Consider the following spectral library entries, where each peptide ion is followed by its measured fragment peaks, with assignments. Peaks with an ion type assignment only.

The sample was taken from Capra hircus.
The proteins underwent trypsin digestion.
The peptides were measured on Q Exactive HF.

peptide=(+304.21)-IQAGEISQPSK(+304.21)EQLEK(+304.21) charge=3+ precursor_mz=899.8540
```
101.071 -> 28 imm. Q
257.125 -> 10 int(QAG)
305.208 -> 53 tag ion
390.300 -> 21 a1
418.292 -> 100 b1
451.315 -> 45 y1
546.352 -> 52 b2
562.349 -> 8 y2-H2O
580.355 -> 21 y2
617.390 -> 30 b3
674.417 -> 13 b4
693.444 -> 17 y3
775.455 -> 12 y8-NH3++
783.967 -> 14 y8++
803.452 -> 58 b5
821.500 -> 9 y4
874.490 -> 13 b11++
916.533 -> 21 b6
950.532 -> 10 y5
985.549 -> 9 b7-H2O
1003.571 -> 15 b7
1131.614 -> 19 b8
```
Estimated confidence: high, 99%

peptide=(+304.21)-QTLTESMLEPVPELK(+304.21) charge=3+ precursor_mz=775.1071
```
102.055 -> 25 imm. E
104.053 -> 47 imm. M
169.133 -> 64 int(PV-CO)
197.128 -> 20 int(PV)
199.108 -> 41 int(EP-CO)
227.103 -> 57 int(EP)
243.134 -> 26 int(LE)
305.210 -> 25 tag ion
340.186 -> 12 int(LEP)
395.749 -> 53 y4++
433.267 -> 59 b1
451.315 -> 68 y1
516.304 -> 10 b2-H2O
534.315 -> 27 b2
564.398 -> 65 y2
629.380 -> 10 b3-H2O
647.395 -> 39 b3
693.443 -> 28 y3
730.437 -> 10 b4-H2O
748.446 -> 25 b4
790.494 -> 100 y4
877.491 -> 41 b5
946.509 -> 61 b6-H2O
964.520 -> 66 b6
986.619 -> 30 y6
1067.562 -> 16 a7
1077.559 -> 30 b7-H2O
1078.544 -> 10 b7-NH3
1095.566 -> 36 b7
1208.646 -> 17 b8
1337.682 -> 24 b9
```
Estimated confidence: high, 99%

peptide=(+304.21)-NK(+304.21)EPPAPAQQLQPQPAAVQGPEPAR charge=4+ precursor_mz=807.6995
```
101.071 -> 40 imm. Q
169.097 -> 18 int(PA)
175.119 -> 9 y1
198.124 -> 10 int(QP-CO)
226.119 -> 39 int(QP)
240.135 -> 14 int(APA)
242.149 -> 7 int(QL)
257.125 -> 6 int(QQ)
266.150 -> 11 int(PPA)
297.156 -> 25 int(PAQ)
326.182 -> 9 y3-NH3
343.210 -> 18 y3
419.252 -> 8 b1
425.215 -> 16 int(PAQQ)
426.280 -> 7 b2++
434.240 -> 6 int(PPAPA)
490.799 -> 50 b3++
539.325 -> 34 b4++
562.293 -> 8 int(PPAPAQ)
569.308 -> 6 y5
587.850 -> 6 b5++
623.371 -> 100 b6++
626.326 -> 20 y6
707.416 -> 32 b8++
737.356 -> 7 y7-NH3
754.387 -> 14 y7
771.444 -> 32 b9++
835.472 -> 22 b10++
851.549 -> 7 b2
853.450 -> 11 y8
924.489 -> 13 y9
952.594 -> 6 a3
980.591 -> 43 b3
995.523 -> 8 y10
1092.580 -> 86 y11
1245.734 -> 16 b6
1317.693 -> 54 y13
```
Estimated confidence: high, 99%

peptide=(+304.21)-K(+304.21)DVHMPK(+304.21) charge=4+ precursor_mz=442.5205
```
104.053 -> 9 imm. M
110.071 -> 79 imm. H
209.140 -> 2 int(VH-CO)
237.135 -> 4 int(VH)
274.688 -> 11 y2++
305.209 -> 6 tag ion
363.558 -> 2 b4+++
369.256 -> 8 b1++
426.770 -> 100 b2++
451.314 -> 18 y1
476.303 -> 25 b3++
544.834 -> 4 b4++
548.367 -> 18 y2
679.404 -> 1 y3
852.536 -> 3 b2
```
Estimated confidence: high, 99%

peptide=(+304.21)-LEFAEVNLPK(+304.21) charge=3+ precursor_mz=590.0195
```
102.055 -> 34 imm. E
274.687 -> 43 y2++
305.209 -> 45 tag ion
418.292 -> 65 b1
451.313 -> 99 y1
547.339 -> 93 b2
548.367 -> 100 y2
666.407 -> 10 a3
694.404 -> 52 b3
765.441 -> 57 b4
775.499 -> 8 y4
894.479 -> 77 b5
993.560 -> 15 b6
```
Estimated confidence: high, 99%

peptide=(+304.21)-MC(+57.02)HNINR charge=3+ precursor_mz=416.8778
```
104.053 -> 12 imm. M
110.071 -> 100 imm. H
112.087 -> 7 imm. R-NH3
133.043 -> 22 imm. C(cam)
158.095 -> 3 y1-NH3
175.119 -> 20 y1
252.108 -> 6 int(HN)
272.136 -> 8 y2-NH3
289.163 -> 7 y2
298.099 -> 3 int(C(+57.02)H)
327.178 -> 4 y5++
402.248 -> 10 y3
408.257 -> 7 a1
436.249 -> 28 b1
499.263 -> 7 y4-NH3
516.288 -> 17 y4
568.286 -> 6 a2
596.281 -> 7 b2
636.326 -> 3 y5-NH3
653.349 -> 8 y5
813.377 -> 4 y6
```
Estimated confidence: high, 99%